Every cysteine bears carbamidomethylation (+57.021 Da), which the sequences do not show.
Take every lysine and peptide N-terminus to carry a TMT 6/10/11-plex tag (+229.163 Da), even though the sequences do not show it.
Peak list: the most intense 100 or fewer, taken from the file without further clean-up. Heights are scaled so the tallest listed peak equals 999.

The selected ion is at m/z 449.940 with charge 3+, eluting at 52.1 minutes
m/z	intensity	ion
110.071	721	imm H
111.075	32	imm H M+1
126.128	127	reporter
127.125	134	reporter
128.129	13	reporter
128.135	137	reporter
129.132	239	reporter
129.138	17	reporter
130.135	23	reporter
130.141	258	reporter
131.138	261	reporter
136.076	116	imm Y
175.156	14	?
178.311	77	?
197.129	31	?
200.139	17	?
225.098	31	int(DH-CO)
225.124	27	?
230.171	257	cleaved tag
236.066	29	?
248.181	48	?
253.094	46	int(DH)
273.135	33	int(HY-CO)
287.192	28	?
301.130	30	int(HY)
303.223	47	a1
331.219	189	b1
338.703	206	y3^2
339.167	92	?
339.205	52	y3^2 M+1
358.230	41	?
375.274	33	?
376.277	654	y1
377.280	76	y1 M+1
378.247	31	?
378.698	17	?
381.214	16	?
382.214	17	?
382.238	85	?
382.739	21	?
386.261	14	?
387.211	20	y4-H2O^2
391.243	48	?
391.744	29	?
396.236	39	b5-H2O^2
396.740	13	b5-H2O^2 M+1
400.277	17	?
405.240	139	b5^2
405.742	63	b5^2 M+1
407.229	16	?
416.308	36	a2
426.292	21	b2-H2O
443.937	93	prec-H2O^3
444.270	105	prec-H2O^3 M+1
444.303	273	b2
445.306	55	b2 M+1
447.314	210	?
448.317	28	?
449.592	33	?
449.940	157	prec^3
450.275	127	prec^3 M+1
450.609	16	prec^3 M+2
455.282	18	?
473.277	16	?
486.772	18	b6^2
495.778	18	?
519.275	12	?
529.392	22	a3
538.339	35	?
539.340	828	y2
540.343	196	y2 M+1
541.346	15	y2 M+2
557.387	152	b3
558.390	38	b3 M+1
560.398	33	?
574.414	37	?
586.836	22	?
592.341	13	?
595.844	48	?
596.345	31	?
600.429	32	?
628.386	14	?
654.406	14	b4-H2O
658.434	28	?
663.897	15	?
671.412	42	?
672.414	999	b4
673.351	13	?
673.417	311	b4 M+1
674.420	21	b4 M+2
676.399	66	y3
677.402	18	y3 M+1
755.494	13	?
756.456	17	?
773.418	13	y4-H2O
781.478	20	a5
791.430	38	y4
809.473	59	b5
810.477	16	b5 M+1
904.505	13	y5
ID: TLLDHYK
Est. probability: 99%
Chemical formula: C57[13C]8H104N12[15N]2O16 | Calculated mass: 1346.7964 Da | Matched intensity: 84% | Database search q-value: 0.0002 | Precursor neutral mass: 1346.798 Da | Order taken from the database: none

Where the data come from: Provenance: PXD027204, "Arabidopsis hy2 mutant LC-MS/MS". Species sampled: Arabidopsis thaliana. Conditions of this sample: strain: Col-4; material: seedlings; genotype: wild type; medium: half-strength Murashige and Skoog, 1% sucrose, agar; fraction: 5. The proteins had been digested by trypsin. Instrument and fragmentation method: Orbitrap Fusion Lumos, HCD.